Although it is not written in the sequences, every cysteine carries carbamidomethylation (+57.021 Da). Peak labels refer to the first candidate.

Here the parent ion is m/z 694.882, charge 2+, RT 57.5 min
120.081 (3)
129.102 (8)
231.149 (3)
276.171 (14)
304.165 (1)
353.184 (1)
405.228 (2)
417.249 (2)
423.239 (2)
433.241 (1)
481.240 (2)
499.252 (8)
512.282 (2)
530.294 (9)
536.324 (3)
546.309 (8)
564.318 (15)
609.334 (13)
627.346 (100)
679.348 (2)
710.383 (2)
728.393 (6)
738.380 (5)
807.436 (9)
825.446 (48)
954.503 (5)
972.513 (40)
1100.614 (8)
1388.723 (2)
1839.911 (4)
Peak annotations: 627.346 y6, 825.446 y8, 972.513 y9, 564.318 b4, 276.171 int. FK, 609.334 y6-H2O, 807.436 y8-H2O, 530.294 y5, 546.309 b4-H2O, 1100.614 y10, 129.102 y1-H2O, 728.393 y7, 954.503 y9-H2O, 536.324 a4, 120.081 imm. F, 481.240 int. PPGTQ, 423.239 int. FKF, 512.282 y5-H2O, 710.383 y7-H2O, 417.249 b3, 353.184 int. TPPG, 433.241 y4
Candidates, best first:
1. (ac)-VFKFPTPPGTQK, probability 0.99
Formula: C67H101N15O17
Monoisotopic mass: 1387.7500 Da
Intensity explained: 92%
Cleavages seen: 7 of 11
Order not fixed by the main ion series: V1-F2, G9-K12

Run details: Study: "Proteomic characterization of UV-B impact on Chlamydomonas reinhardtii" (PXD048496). Sample source (organism): Chlamydomonas reinhardtii. Sample details: material: cells, membrane-enriched pellet; treatment: UV-B; time: 16 h; medium: High Salt Medium. Proteins were proteolysed with trypsin. What were the spectra measured on? Q Exactive HF.